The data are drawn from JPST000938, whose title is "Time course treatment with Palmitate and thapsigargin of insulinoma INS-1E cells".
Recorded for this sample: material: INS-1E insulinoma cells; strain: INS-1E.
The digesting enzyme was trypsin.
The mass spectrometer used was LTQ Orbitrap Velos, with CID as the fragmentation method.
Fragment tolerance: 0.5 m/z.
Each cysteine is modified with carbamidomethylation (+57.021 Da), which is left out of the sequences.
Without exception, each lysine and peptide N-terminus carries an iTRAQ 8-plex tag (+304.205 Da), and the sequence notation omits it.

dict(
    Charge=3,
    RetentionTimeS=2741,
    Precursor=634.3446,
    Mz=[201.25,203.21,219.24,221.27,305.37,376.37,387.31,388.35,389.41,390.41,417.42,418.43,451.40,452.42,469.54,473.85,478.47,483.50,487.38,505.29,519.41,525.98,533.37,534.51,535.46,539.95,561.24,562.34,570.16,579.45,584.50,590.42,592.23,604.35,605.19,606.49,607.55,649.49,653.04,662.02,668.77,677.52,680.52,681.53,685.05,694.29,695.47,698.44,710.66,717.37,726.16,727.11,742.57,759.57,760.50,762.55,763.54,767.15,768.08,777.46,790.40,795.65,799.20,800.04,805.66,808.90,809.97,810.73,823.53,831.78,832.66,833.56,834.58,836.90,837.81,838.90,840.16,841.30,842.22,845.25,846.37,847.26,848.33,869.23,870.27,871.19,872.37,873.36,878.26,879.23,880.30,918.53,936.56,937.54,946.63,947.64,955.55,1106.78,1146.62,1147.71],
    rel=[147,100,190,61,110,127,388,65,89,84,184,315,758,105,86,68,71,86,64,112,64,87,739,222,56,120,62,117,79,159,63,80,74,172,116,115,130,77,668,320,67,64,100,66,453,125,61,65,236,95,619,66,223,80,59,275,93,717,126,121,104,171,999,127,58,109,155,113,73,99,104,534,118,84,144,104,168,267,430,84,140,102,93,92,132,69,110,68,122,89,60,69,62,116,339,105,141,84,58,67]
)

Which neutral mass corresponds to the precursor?
1900.012 Da. Working: subtract the proton mass 1.00728 from the m/z, then multiply by 3.

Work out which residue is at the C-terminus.
Lysine, written K.

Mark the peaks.
451.40 → y1 +K
579.45 → y2 +Q
680.52 → y3 +T
795.65 → y4 +D
955.55 → y5 +C
478.47 → y5^2+
376.37 → b1 +A
649.49 → b4 +SEG
762.55 → b5 +I
833.56 → b6 +A
417.42 → b6^2+
946.63 → b7 +L
473.85 → b7^2+
662.02 → b10^2+ +CDT
726.16 → b11^2+ +Q
937.54 → y5-H2O
653.04 → b10-H2O^2+
452.42 → y1 isotope
834.58 → b6 isotope
947.64 → b7 isotope

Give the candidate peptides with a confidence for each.
1. ASEGIALCDTQK: 98%